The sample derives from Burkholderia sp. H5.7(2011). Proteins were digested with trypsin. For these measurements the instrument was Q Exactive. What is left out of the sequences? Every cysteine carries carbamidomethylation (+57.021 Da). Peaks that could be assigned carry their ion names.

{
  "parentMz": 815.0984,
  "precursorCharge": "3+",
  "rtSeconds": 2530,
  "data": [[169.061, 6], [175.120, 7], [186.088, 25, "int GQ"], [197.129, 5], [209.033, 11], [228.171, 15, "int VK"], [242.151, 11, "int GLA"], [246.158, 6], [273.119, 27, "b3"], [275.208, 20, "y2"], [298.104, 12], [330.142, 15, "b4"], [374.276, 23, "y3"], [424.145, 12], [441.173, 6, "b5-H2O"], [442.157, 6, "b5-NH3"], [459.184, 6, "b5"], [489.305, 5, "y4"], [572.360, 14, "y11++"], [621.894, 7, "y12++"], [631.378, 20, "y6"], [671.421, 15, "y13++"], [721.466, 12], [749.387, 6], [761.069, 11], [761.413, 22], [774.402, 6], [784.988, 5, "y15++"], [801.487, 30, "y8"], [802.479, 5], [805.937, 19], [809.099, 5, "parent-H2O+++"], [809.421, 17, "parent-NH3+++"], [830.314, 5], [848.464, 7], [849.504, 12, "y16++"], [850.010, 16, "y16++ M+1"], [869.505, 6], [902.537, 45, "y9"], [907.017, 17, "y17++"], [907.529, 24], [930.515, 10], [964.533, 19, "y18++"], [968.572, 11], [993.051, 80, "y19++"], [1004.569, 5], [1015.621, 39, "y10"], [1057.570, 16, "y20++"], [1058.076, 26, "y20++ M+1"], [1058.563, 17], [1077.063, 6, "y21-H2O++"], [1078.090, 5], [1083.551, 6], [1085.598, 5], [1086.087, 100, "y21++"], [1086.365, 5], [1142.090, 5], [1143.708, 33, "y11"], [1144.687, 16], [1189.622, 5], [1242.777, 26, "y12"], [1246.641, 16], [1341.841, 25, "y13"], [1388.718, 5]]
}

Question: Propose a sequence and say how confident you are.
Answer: SGQGEGDDEQVVVKLTGLAADVKK
Assignment confidence: confident, 99%
Close rivals: n/a

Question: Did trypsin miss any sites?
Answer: The chain stayed uncut after K14 and K23, which makes 2.

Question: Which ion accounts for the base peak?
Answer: At m/z 1086.087 the ion is y21++, which denotes the last 21 residues (GEGDDEQVVVKLTGLAADVKK), charge 2+.

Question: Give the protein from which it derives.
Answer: Chemical-damaging agent resistance protein C (WT26_20705, A0A1B4PX00, Burkholderia cepacia), residues 81 to 104; it is shared, with other genes numbering 4.